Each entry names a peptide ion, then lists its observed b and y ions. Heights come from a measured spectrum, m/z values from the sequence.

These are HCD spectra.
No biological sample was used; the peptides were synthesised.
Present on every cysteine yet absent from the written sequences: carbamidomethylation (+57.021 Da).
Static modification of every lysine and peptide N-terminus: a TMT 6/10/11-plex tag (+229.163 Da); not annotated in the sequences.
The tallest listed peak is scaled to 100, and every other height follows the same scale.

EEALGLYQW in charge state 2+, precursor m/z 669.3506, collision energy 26
205.097 / 9 "y1"
333.156 / 10 "y2"
488.255 / 2 "b2"
496.219 / 3 "y3"
559.292 / 6 "b3"
672.377 / 14 "b4"
729.398 / 44 "b5"
842.482 / 100 "b6"
1005.545 / 41 "b7"
1133.604 / 18 "b8"

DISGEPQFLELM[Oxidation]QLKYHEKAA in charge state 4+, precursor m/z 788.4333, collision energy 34
345.197 / 9 "b1"
392.729 / 3 "y5++"
435.596 / 1 "y7+++"
458.281 / 6 "b2"
518.350 / 9 "y3"
545.313 / 8 "b3"
602.335 / 14 "b4"
602.683 / 4 "y11+++"
645.697 / 3 "y12+++"
647.393 / 9 "y4"
652.890 / 10 "y7++"
683.392 / 3 "y13+++"
709.432 / 9 "y8++"
731.377 / 100 "b5"
773.461 / 12 "y9++"
775.101 / 2 "y15+++"
784.451 / 11 "y5"
807.452 / 4 "y16+++"
828.430 / 2 "b6"
846.979 / 10 "y10++"
878.461 / 1 "b18+++"
903.521 / 7 "y11++"
947.515 / 8 "y6"
956.489 / 28 "b7"
968.042 / 11 "y12++"
1024.584 / 8 "y13++"
1098.119 / 5 "y14++"
1102.605 / 1 "b15++"
1103.557 / 8 "b8"
1216.641 / 2 "b9"
1304.773 / 2 "y7"
1345.684 / 2 "b10"

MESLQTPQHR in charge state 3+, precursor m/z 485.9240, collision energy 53
156.593 / 1 "y2++"
175.119 / 55 "y1"
269.148 / 2 "y4++"
312.178 / 15 "y2"
361.211 / 65 "b1"
440.236 / 10 "y3"
490.253 / 100 "b2"
537.289 / 22 "y4"
548.281 / 2 "y9++"
577.285 / 61 "b3"
638.337 / 2 "y5"
690.369 / 5 "b4"